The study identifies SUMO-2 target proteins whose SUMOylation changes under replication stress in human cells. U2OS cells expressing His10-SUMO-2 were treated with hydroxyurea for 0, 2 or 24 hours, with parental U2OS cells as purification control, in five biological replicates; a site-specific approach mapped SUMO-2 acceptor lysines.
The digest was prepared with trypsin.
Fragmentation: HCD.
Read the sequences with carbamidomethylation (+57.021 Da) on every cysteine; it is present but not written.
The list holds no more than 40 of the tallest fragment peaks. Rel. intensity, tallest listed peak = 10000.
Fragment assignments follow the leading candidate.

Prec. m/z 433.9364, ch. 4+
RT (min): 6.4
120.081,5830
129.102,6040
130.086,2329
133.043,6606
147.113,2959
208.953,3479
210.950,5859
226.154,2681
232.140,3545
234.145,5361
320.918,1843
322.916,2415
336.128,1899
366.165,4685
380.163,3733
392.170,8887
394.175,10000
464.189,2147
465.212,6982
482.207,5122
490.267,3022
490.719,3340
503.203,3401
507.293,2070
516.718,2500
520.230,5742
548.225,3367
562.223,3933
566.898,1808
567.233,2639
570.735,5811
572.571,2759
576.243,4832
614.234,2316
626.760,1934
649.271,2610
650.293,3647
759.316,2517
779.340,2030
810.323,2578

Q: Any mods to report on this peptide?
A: No, nothing to report.

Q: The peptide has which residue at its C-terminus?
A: Lysine, K.

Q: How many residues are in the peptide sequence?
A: Its length is 15 residues.

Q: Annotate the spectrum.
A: {"147.113": "y1", "234.145": "y2", "394.175": "y3", "465.212": "y4", "810.323": "y7", "576.243": "y10(2+)", "626.760": "y11(2+)", "759.316": "y13(2+)", "490.719": "b9(2+)", "570.735": "b10(2+)", "129.102": "y1-18", "130.086": "y1-17", "567.233": "y10-18(2+)", "336.128": "b3-17", "464.189": "b4-17", "380.163": "b7-17(2+)", "482.207": "b9-17(2+)", "562.223": "b10-17(2+)", "120.081": "immonium F", "133.043": "immonium C(cam)"}

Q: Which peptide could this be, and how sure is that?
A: QSHQTGHFGCQACSK
Confidence: 0.99

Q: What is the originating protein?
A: Zinc finger protein 646 (ZNF646, O15015), residues 1223 to 1237.

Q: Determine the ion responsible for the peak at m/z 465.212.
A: That peak, m/z 465.212, is y4: the last 4 residues (ACSK), charge 1+.

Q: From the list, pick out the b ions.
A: b9 and b10.

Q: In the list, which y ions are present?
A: y1, y2, y3, y4, y7, y10, y11 and y13.